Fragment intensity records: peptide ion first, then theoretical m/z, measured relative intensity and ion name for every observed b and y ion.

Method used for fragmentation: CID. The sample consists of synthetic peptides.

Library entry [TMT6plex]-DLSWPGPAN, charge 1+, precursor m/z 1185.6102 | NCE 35
[345.197, 7] b1+
[455.225, 13] y5+
[458.281, 12] b2+
[545.313, 31] b3+
[641.304, 8] y6+
[731.393, 100] b4+
[828.445, 5] b5+
[841.420, 1] y8+
[885.467, 18] b6+
[982.520, 1] b7+
[1053.557, 34] b8+

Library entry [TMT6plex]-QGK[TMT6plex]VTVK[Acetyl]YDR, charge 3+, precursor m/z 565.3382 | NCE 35
[175.119, 8] y1+
[358.229, 4] b1+
[386.758, 10] b3++
[415.250, 2] b2+
[436.292, 8] b4++
[453.209, 1] y3+
[486.816, 11] b5++
[536.350, 12] b6++
[621.403, 19] b7++
[623.315, 3] y4+
[668.893, 16] y9++
[702.934, 6] b8++
[722.383, 2] y5+
[760.448, 100] b9++
[823.431, 3] y6+
[922.499, 2] y7+
[972.624, 1] b5+
[1071.693, 1] b6+

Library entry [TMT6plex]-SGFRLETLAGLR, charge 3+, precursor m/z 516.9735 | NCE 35
[175.119, 11] y1+
[317.202, 2] b1+
[339.200, 21] b4++
[345.224, 7] y3+
[374.224, 5] b2+
[395.742, 3] b5++
[416.262, 19] y4+
[460.264, 24] b6++
[510.787, 35] b7++
[521.292, 7] b3+
[529.346, 12] y5+
[567.329, 12] b8++
[588.348, 4] y10++
[602.848, 22] b9++
[616.859, 8] y11++
[630.393, 34] y6+
[631.359, 100] b10++
[687.901, 60] b11++
[759.436, 10] y7+
[872.520, 10] y8+
[1261.710, 3] b10+

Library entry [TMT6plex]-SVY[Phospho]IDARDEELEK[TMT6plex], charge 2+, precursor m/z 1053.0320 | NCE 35
[317.202, 1] b1+
[376.276, 20] y1+
[416.271, 5] b2+
[505.318, 5] y2+
[574.311, 1] y7++
[609.830, 4] y8++
[618.402, 13] y3+
[659.300, 5] b3+
[667.344, 1] y9++
[744.334, 5] b10++
[747.445, 12] y4+
[772.384, 7] b4+
[845.400, 2] y11++
[865.398, 4] b12++
[876.488, 32] y5+
[887.411, 86] b5+
[894.935, 6] y12++
[958.448, 7] b6+
[991.515, 25] y6+
[1114.550, 8] b7+
[1147.616, 5] y7+
[1218.653, 100] y8+
[1229.577, 22] b8+
[1333.680, 7] y9+
[1358.619, 7] b9+
[1446.764, 4] y10+
[1487.662, 8] b10+
[1600.746, 3] b11+
[1689.793, 2] y11+
[1729.788, 10] b12+

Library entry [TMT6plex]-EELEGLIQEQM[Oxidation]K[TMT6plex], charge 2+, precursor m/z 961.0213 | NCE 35
[359.213, 20] b1+
[376.276, 26] y1+
[488.255, 49] b2+
[523.311, 9] y2+
[601.339, 37] b3+
[651.370, 25] y3+
[717.397, 14] y10++
[730.382, 100] b4+
[780.412, 23] y4+
[781.919, 16] y11++
[787.404, 25] b5+
[900.488, 67] b6+
[908.471, 45] y5+
[1013.572, 46] b7+
[1021.555, 30] y6+
[1134.639, 4] y7+
[1141.630, 20] b8+
[1191.661, 35] y8+
[1270.673, 25] b9+
[1320.703, 8] y9+
[1398.731, 8] b10+
[1433.787, 6] y10+
[1545.767, 4] b11+

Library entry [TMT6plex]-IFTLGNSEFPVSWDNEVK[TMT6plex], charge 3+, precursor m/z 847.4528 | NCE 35
[302.697, 3] y3++
[343.254, 15] b1+
[359.718, 4] y4++
[376.276, 84] y1+
[475.344, 49] y2+
[490.323, 12] b2+
[553.788, 19] y7++
[591.370, 11] b3+
[603.322, 5] y8++
[604.387, 19] y3+
[704.454, 21] b4+
[718.430, 59] y4+
[725.382, 32] y10++
[761.476, 27] b5+
[789.904, 15] y11++
[833.457, 48] y5+
[875.519, 16] b6+
[890.441, 5] y13++
[918.952, 9] y14++
[962.551, 7] b7+
[975.494, 7] y15++
[1019.536, 31] y6+
[1026.018, 12] y16++
[1091.593, 55] b8+
[1099.552, 3] y17++
[1106.568, 33] y7+
[1205.636, 7] y8+
[1238.662, 100] b9+
[1302.689, 33] y9+
[1335.715, 3] b10+
[1434.783, 28] b11+
[1449.758, 3] y10+
[1521.815, 7] b12+
[1707.894, 1] b13+
[1822.921, 1] b14+

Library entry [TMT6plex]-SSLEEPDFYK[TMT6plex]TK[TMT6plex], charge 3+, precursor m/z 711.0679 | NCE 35
[317.202, 2] b1+
[376.276, 5] y1+
[404.234, 4] b2+
[417.794, 4] y3++
[477.323, 8] y2+
[499.326, 7] y4++
[517.318, 3] b3+
[572.860, 87] y5++
[646.361, 12] b4+
[678.900, 37] y7++
[743.421, 7] y8++
[775.404, 22] b5+
[807.943, 9] y9++
[827.940, 4] b10++
[834.581, 2] y3+
[864.485, 5] y10++
[878.464, 2] b11++
[908.001, 9] y11++
[987.483, 100] b7+
[997.645, 2] y4+
[1134.552, 2] b8+
[1144.713, 1] y5+
[1356.793, 2] y7+

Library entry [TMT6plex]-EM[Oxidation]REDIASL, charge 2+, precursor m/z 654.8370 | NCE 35
[219.134, 5] y2+
[290.171, 1] y3+
[359.213, 19] b1+
[396.200, 5] b4++
[403.255, 1] y4+
[453.713, 100] b5++
[506.248, 2] b2+
[510.255, 26] b6++
[545.774, 29] b7++
[589.290, 60] b8++
[647.325, 15] y6+
[791.392, 1] b4+
[803.426, 2] y7+
[906.419, 3] b5+
[950.461, 14] y8+
[1019.503, 2] b6+
[1090.540, 6] b7+

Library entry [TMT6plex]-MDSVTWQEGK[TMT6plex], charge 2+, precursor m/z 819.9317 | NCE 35
[361.211, 16] b1+
[376.276, 10] y1+
[433.297, 62] y2+
[476.238, 100] b2+
[562.340, 32] y3+
[563.270, 50] b3+
[662.338, 41] b4+
[690.398, 42] y4+
[763.386, 33] b5+
[876.478, 47] y5+
[949.465, 15] b6+
[977.525, 71] y6+
[1076.594, 15] y7+
[1077.524, 35] b7+
[1163.626, 91] y8+
[1206.566, 35] b8+
[1263.588, 7] b9+
[1278.653, 22] y9+

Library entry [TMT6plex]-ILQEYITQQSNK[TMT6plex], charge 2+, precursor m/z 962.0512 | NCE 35
[343.254, 28] b1+
[376.276, 19] y1+
[456.338, 31] b2+
[490.319, 15] y2+
[577.351, 34] y3+
[584.397, 39] b3+
[705.409, 34] y4+
[713.440, 64] b4+
[790.928, 2] y11++
[833.468, 30] y5+
[876.503, 74] b5+
[934.516, 100] y6+
[989.587, 61] b6+
[1047.600, 43] y7+
[1090.635, 27] b7+
[1210.663, 57] y8+
[1218.693, 19] b8+
[1339.706, 38] y9+
[1346.752, 19] b9+
[1433.784, 8] b10+
[1467.764, 33] y10+
[1547.827, 9] b11+
[1580.848, 44] y11+

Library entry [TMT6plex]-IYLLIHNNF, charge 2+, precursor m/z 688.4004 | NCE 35
[343.254, 6] b1+
[394.172, 6] y3+
[491.818, 33] b6++
[506.318, 5] b2+
[531.231, 32] y4+
[548.839, 84] b7++
[605.861, 68] b8++
[619.402, 13] b3+
[644.315, 12] y5+
[732.486, 50] b4+
[757.399, 4] y6+
[845.570, 100] b5+
[870.483, 3] y7+
[982.629, 23] b6+
[1033.547, 4] y8+
[1096.672, 1] b7+